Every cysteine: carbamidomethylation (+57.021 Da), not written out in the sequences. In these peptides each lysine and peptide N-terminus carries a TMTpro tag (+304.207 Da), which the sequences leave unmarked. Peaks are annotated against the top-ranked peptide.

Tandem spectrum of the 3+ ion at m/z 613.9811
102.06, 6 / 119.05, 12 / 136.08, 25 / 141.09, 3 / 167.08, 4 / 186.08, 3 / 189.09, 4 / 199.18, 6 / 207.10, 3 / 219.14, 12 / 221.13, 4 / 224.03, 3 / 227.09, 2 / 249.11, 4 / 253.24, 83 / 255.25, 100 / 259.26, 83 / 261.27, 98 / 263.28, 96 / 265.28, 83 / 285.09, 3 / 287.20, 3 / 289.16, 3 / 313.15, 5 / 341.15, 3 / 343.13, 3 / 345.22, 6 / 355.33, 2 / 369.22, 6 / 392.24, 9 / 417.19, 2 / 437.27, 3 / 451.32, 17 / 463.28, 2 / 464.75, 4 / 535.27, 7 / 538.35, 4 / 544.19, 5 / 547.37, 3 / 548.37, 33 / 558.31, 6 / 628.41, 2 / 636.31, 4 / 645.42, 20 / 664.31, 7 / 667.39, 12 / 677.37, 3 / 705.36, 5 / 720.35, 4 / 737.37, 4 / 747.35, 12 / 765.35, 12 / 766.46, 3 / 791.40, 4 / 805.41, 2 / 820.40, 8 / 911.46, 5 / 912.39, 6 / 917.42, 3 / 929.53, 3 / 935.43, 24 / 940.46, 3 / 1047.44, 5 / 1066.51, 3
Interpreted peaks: 102.06 is Imm-E | 392.24 is b1 | 451.32 is y1 | 548.37 is y2 | 645.42 is y3 | 820.40 is b5 | 917.42 is b6-H2O | 935.43 is b6
Best candidate: SPSEDDMEPPK (90%)
Mods: only the fixed ones; Molecular formula: C66[13C]14H128N14[15N]4O28S; Calculated mass: 1838.9217 Da; Precursor error: -0.1 ppm; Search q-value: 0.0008; Measured neutral mass: 1838.921 Da

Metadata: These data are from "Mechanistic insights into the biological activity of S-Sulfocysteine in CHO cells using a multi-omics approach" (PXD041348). Organism of origin: Cricetulus griseus. The sample: run type: fraction series; strain: CHO-K1 GS; material: cells; extract: tryptic peptides, high pH reversed-phase fraction; fraction: fraction 1. Digestion enzyme: trypsin. Acquisition instrument: timsTOF Pro.